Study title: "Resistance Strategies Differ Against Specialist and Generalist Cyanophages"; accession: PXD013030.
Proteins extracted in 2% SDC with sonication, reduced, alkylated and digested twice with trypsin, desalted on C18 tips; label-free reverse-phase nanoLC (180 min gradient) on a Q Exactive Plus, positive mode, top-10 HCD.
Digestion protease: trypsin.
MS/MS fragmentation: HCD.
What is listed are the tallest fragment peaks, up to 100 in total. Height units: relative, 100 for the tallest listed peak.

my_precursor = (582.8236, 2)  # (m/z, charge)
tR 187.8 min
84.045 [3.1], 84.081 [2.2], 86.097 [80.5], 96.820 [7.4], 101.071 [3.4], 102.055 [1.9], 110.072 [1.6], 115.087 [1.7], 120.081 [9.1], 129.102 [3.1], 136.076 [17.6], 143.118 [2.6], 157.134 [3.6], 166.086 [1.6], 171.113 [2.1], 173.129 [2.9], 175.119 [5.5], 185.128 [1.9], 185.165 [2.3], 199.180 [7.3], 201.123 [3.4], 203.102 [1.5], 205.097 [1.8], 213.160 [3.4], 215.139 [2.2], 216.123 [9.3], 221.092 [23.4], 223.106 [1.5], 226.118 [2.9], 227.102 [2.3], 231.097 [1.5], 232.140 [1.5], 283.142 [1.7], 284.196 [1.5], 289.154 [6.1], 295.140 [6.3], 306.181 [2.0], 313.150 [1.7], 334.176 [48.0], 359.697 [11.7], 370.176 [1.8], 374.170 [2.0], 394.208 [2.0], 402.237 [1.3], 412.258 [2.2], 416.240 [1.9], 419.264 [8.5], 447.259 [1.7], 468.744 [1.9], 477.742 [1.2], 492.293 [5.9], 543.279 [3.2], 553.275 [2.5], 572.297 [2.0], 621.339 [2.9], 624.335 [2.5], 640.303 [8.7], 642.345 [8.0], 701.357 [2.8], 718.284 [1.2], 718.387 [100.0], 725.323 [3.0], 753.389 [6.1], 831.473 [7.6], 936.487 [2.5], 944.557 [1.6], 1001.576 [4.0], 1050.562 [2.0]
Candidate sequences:
* YGLIPEFIGR	almost certain, 99%
Mods: none; Molecular formula: C56H85N13O14; Mass error: -1.1 ppm; Intensity explained: 72%; Bond coverage: 8 of 9; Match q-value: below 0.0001; Residues the ladder does not order: F7-I8
Fragment annotation: 84.05: imm(E-18), 86.10: imm(L/I), 102.06: imm(E), 120.08: imm(F), 136.08: imm(Y), 143.12: int GL-28, 171.11: int GL, 175.12: y1, 221.09: b2, 227.10: int PE, 232.14: y2, 284.20: int GLI, 306.18: a3, 334.18: b3, 359.70: y6(2+), 374.17: int PEF, 416.24: y7(2+), 419.26: a4, 447.26: b4, 492.29: y4, 621.34: y5, 701.36: y6-17, 718.39: y6, 831.47: y7, 944.56: y8, 1001.58: y9